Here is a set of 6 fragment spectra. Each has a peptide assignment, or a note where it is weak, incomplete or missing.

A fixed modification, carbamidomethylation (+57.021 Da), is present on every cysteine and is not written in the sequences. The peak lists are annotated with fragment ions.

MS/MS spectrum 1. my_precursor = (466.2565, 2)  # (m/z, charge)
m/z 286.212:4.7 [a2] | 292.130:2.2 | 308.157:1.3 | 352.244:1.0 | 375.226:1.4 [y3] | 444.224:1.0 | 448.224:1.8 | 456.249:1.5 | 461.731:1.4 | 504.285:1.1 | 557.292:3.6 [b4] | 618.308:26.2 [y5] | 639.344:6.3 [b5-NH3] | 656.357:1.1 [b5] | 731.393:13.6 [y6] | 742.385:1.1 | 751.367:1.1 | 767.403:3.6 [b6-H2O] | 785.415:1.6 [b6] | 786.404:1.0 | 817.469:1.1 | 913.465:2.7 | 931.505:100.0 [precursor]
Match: K(+72.02)LDQVEK
Match confidence: fair, 75%

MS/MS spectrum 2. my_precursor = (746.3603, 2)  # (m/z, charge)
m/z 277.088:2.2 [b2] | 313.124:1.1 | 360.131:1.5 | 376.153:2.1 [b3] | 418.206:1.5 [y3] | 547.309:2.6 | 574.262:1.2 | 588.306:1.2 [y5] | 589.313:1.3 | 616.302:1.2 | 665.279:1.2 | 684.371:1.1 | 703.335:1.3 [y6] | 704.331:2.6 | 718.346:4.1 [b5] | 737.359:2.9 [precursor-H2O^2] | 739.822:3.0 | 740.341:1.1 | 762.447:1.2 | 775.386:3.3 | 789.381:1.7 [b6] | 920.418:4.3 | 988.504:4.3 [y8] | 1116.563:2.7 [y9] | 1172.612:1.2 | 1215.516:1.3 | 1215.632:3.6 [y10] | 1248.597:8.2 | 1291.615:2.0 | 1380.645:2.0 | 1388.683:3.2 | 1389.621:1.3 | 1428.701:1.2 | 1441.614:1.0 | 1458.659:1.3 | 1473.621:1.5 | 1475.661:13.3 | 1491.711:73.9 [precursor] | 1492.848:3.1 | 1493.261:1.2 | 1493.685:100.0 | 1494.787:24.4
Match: M(+15.99)EVQK(+86.04)ADGIQDR
Match confidence: tentative, 40%

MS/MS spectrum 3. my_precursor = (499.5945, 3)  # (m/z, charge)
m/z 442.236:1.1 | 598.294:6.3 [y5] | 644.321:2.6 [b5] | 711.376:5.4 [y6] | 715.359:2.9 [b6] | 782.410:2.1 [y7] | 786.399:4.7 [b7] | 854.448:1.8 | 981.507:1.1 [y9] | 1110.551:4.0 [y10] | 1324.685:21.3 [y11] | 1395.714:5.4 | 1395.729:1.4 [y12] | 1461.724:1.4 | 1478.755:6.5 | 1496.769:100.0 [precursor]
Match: TAK(+86.04)EQAALQEGHK
Match confidence: fair, 75%

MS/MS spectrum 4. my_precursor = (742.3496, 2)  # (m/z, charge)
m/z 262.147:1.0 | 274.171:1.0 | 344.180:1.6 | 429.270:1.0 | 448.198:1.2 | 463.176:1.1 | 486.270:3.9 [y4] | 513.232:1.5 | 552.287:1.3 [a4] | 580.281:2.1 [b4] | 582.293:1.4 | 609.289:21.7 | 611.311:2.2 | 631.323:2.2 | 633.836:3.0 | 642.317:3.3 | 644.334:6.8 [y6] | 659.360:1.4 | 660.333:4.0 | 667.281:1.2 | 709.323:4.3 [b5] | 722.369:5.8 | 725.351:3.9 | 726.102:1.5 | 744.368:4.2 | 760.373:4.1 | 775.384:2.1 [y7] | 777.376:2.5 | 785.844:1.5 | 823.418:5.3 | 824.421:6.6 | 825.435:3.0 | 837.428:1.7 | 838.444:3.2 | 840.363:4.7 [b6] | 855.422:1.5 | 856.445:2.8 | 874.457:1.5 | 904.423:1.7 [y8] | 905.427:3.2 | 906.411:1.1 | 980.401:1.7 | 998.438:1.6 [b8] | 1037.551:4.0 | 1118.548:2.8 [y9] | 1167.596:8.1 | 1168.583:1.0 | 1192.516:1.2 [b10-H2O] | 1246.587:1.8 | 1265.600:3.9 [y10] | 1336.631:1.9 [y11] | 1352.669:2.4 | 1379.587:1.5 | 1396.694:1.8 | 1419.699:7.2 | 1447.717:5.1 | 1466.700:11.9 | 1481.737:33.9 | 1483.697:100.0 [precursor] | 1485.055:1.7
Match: FAM(+15.99)K(+86.04)EMGTPDVR
Match confidence: tentative, 40%

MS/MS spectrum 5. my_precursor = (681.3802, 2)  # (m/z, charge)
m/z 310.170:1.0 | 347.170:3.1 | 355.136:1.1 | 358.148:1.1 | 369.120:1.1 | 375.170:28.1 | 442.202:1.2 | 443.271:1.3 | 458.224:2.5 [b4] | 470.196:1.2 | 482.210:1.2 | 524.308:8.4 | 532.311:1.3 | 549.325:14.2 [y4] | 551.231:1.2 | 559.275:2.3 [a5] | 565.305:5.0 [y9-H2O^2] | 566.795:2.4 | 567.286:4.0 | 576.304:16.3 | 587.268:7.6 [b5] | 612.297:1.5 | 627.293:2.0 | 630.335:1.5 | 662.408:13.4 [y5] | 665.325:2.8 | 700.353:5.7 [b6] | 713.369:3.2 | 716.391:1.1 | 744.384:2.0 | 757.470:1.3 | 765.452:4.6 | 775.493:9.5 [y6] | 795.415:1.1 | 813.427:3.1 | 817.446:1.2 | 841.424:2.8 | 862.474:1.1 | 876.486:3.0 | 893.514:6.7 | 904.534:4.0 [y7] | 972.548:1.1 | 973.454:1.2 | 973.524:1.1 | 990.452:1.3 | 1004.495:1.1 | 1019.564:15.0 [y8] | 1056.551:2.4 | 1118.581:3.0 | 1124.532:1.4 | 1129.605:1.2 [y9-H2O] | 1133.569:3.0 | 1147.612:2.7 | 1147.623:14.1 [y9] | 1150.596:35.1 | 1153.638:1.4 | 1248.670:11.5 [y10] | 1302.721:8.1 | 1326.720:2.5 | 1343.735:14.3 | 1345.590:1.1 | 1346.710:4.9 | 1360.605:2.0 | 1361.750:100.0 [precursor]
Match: LTQDEIISK(+86.04)TK
Match confidence: fair, 75%
Not ruled out: LTQDEIISKTK(+86.04), speculative, 15%
Taxon: Mus musculus

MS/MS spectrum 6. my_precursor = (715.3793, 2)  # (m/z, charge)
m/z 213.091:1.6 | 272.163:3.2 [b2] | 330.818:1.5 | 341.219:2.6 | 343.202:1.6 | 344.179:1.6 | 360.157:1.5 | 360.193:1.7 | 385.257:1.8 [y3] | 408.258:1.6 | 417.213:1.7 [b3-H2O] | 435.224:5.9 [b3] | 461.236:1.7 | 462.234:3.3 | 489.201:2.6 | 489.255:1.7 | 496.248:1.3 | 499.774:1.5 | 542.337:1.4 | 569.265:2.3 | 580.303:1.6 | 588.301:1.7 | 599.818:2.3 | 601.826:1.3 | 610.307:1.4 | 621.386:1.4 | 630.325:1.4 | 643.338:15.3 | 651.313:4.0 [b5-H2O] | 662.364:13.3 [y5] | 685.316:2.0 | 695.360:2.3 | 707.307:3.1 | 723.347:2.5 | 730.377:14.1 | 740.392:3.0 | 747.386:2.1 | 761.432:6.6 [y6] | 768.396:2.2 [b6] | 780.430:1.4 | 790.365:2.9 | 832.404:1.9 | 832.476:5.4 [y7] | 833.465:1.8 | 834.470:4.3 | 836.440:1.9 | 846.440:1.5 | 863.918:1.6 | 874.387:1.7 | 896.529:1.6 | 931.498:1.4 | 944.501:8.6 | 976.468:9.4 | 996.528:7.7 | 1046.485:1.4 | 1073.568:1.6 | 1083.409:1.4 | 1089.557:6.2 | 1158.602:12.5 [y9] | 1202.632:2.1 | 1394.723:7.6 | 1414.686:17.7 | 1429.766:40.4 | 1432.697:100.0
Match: GK(+86.04)YYAVNYPLR
Match confidence: good, 90%
Intensity explained: 15%
Taxon: Mus musculus

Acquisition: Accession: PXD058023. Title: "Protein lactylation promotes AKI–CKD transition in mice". Sample organism: Mus musculus. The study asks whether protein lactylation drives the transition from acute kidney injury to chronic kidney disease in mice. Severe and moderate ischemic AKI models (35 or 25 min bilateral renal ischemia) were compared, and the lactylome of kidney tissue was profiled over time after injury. The peptides come from proteins digested with trypsin. Measurements were performed with timsTOF Pro as the instrument. Where isotope peaks gave a fragment's charge, it was converted to its singly charged m/z.